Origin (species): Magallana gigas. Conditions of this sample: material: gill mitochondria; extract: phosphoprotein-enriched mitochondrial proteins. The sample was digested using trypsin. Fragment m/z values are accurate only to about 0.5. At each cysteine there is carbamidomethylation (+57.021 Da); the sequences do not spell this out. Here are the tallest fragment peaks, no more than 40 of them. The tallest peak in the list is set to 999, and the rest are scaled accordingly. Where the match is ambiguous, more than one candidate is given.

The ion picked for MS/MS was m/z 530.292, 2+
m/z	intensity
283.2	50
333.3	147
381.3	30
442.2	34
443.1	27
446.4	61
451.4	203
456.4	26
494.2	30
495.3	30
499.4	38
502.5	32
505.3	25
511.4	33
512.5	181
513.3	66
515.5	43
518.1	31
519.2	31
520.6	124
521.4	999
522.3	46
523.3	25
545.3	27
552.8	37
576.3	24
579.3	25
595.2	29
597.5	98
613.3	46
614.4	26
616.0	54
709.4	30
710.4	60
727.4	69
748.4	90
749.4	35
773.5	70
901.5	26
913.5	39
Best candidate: GTQNNVISVK
P(correct): 0.99
Modifications: none
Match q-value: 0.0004
Observed mass: 1058.569 Da
Fragment ions: 333.3 y3 +SVK; 446.4 y4 +I; 545.3 y5 +V; 773.5 y7 +NN; 901.5 y8 +Q; 451.4 y8++; 727.4 b7; 913.5 b9 +SV; 597.5 b6-NH3; 709.4 b7-H2O; 710.4 b7-NH3; 521.4 parent-H2O++